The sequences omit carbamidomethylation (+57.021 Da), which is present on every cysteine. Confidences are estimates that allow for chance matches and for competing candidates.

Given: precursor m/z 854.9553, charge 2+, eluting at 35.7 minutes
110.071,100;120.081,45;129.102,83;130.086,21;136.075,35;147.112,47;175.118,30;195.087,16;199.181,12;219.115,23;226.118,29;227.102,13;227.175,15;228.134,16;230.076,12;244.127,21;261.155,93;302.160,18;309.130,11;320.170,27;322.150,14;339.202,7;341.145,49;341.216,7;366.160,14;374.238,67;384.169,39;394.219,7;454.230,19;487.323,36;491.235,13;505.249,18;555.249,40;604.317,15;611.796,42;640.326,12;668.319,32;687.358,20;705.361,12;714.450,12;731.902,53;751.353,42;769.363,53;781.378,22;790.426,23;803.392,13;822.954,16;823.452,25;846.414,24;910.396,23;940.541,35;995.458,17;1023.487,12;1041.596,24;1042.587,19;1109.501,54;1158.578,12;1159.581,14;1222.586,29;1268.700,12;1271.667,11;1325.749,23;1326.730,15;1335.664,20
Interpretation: M[Oxidation]VHGNITPENIILNK - 99%
Modified residues: oxidation on M1
Formula: C74H125N21O23S
Error: -1.0 ppm
From protein: SCY1-like protein 2 (SCYL2, Q6P3W7)
Protein positions: 174-188
Species: Homo sapiens
Measured neutral mass: 1707.896 Da
Order not shown by the fragments: M1-V2, G4-I6, P8-E9
Marked peaks: Imm-H 110.071 | y(1)-H2O 129.102 | y(1)-NH3 130.086 | y(1) 147.112 | int HG 195.087 | int II-CO 199.181 | a(2) 219.115 | int PE 227.102 | int II 227.175 | int NI 228.134 | y(2)-NH3 244.127 | y(2) 261.155 | int HGN 309.130 | b(3)-CH4SO 320.170 | int PEN 341.145 | int NII 341.216 | b(3)-H2O 366.160 | y(3) 374.238 | b(3) 384.169 | int PENI 454.230 | y(4) 487.323 | b(5)-CH4SO 491.235 | b(10)++ 555.249 | b(6)-CH4SO 604.317 | b(11)++ 611.796 | a(6) 640.326 | b(6) 668.319 | b(7)-CH4SO 705.361 | y(6) 714.450 | y(13)++ 731.902 | b(7)-H2O 751.353 | b(7) 769.363 | precursor-CH4SO++ 822.954 | precursor-CH4SO++ M+1 823.452 | y(8) 940.541 | b(9) 995.458 | y(9) 1041.596 | b(10) 1109.501 | b(11) 1222.586 | b(12)-CH4SO 1271.667 | y(12) 1325.749 | b(12) 1335.664

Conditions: The material is from Homo sapiens. Sample details: run type: fraction series; strain: HCCLM3; material: cells; health: hepatocellular carcinoma; method: Q Exactive, data-dependent LC-MS/MS. Ion dissociation was performed by HCD.